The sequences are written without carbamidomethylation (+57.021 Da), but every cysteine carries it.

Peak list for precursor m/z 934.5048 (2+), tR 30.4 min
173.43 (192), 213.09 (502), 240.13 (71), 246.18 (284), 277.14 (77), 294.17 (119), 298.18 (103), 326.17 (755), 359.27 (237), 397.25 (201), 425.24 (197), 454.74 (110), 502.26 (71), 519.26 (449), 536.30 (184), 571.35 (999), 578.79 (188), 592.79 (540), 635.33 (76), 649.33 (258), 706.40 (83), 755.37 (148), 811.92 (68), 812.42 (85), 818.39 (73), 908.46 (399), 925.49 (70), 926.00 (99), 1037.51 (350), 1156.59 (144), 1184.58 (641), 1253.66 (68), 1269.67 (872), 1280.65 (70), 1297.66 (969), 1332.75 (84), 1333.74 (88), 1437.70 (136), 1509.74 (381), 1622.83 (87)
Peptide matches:
  HRIEGISDEFIPDLVK [very strong]
Modified residues: none
Elemental formula: C84H134N22O26
Mass error: +5.9 ppm
Cleavages seen: 9 of 15
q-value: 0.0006
Measured neutral mass: 1866.995 Da
Annotated peaks: 571.35 = y5; 1297.66 = b11; 1269.67 = a11; 326.17 = IPD internal; 1184.58 = b10; 592.79 = b10++; 213.09 = PD internal; 519.26 = b9++; 908.46 = b8; 1509.74 = b13; 1037.51 = b9; 246.18 = y2; 649.33 = b11++; 359.27 = y3; 425.24 = PDLV internal; 536.30 = b4; 755.37 = b13++; 1156.59 = a10; 294.17 = b2; 454.74 = b8++; 926.00 = prec-NH3++; 1622.83 = b14; 812.42 = b14++ 13C; 706.40 = b6; 277.14 = b2-NH3; 925.49 = prec-H2O++; 1280.65 = b11-NH3; 811.92 = b14++

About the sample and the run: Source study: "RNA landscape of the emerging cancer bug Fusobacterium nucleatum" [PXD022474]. Species: Fusobacterium nucleatum subsp. nucleatum ATCC 23726. Sample details: strain: ATCC 23726. Digested with trypsin. Spectra were acquired by HCD fragmentation; the instrument was Orbitrap Fusion.